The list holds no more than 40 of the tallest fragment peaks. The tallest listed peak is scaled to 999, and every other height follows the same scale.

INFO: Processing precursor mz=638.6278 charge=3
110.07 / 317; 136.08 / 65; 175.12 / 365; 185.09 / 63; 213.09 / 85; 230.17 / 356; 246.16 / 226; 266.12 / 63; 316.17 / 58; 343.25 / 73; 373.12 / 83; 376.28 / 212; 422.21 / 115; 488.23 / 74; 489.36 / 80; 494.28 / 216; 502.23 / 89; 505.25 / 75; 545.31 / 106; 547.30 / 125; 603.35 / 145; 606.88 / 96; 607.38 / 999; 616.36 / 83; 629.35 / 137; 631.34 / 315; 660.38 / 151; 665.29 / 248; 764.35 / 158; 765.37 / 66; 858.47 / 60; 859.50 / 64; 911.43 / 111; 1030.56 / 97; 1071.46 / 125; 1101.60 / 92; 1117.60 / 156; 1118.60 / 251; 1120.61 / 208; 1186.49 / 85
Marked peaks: {"y1": 175.12, "y4": 505.25, "y5": 665.29, "y6": 764.35, "y7": 911.43, "y8": 1071.46, "y9": 1186.49, "b2": 494.28, "b3": 631.34, "b3²⁺": 316.17, "b5²⁺": 422.21, "b6²⁺": 502.23, "y4-NH3": 488.23, "a3": 603.35, "int. PDC(cam)": 373.12, "immonium H": 110.07, "immonium Y": 136.08, "tag ion": 230.17}
Top candidate: (tmt)-TYHPDC(cam)FVC(cam)AVC(cam)R
Reliability: very high, 99%
Mods: a TMT 6/10/11-plex tag on the N-terminus, carbamidomethylation on C6, carbamidomethylation on C9 and carbamidomethylation on C12
Elemental formula: C79[13C]4H125N22[15N]O23S3
Monoisotopic mass: 1912.8585 Da
Error: +1.6 ppm
Explained intensity: 46%
Bonds covered: 9 of 12
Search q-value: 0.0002
Protein match: Actin-binding LIM protein 2 (Ablim2, Q6KC51)
Position in protein: 101-113
Measured neutral mass: 1912.862 Da
Order not shown by the fragments: T1-Y2, A10-C12

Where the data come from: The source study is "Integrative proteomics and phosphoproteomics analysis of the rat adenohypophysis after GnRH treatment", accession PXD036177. Organism of origin: Rattus norvegicus. Conditions of this sample: material: adenohypophysis; multiplexed conditions: negative control and GnRH (gonadorelin) treated. The proteins had been digested by trypsin. Fragmentation was carried out by HCD, with Q Exactive HF as the instrument.